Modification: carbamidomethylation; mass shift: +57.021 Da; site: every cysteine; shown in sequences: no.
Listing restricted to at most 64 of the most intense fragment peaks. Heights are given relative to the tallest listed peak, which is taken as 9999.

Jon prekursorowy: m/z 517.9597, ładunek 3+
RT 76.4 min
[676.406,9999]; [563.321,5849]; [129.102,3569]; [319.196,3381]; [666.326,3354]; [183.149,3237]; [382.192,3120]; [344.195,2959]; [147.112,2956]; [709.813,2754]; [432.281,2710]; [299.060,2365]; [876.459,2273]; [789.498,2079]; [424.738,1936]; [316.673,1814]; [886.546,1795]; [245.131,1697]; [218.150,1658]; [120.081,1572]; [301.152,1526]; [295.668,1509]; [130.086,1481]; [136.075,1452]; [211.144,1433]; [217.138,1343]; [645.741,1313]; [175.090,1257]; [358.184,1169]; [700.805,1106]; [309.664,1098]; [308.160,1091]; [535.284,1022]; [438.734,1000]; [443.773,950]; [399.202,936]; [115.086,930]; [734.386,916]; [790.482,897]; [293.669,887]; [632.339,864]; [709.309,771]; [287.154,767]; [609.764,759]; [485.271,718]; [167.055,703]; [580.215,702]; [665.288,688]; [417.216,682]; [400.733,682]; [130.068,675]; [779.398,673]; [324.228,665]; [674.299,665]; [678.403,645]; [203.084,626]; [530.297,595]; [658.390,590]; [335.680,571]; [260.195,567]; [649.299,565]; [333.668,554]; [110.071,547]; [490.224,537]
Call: KKYDMPIIMLTAK [0.99]
Modifications: none
Bond coverage: 10 of 12
Protein: Transcriptional regulatory protein WalR (BATR1942_18295, A0ABN3ZGA9)
Position in protein: 71-83
Organism: Bacillus atrophaeus
Observed mass: 1550.857 Da
Order taken from the database: Y3-D4
Fragment matches:
m/z 129.10: b2++
m/z 130.09: y1-NH3
m/z 136.08: immonium Y
m/z 147.11: y1
m/z 183.15: internal PI-CO
m/z 211.14: internal PI
m/z 217.14: internal IM-CO
m/z 218.15: y2
m/z 245.13: internal IM
m/z 319.20: y3
m/z 324.23: internal PII
m/z 333.67: b5++
m/z 382.19: b6++
m/z 417.22: internal MLTA
m/z 432.28: y4
m/z 438.73: b7++
m/z 443.77: y8++
m/z 535.28: b4
m/z 563.32: y5
m/z 649.30: b5-NH3
m/z 658.39: y6-H2O
m/z 666.33: b5
m/z 676.41: y6
m/z 876.46: b7
m/z 886.55: y8

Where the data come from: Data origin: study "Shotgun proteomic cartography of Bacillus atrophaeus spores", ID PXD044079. The material is from Bacillus atrophaeus ATCC 9372. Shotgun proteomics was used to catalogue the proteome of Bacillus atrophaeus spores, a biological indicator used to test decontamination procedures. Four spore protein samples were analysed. Conditions of this sample: strain: ATCC 9372; material: spores; extract: SDS-PAGE single band, trypsin digest. The proteins had been digested by trypsin. Spectrometer: Q Exactive HF.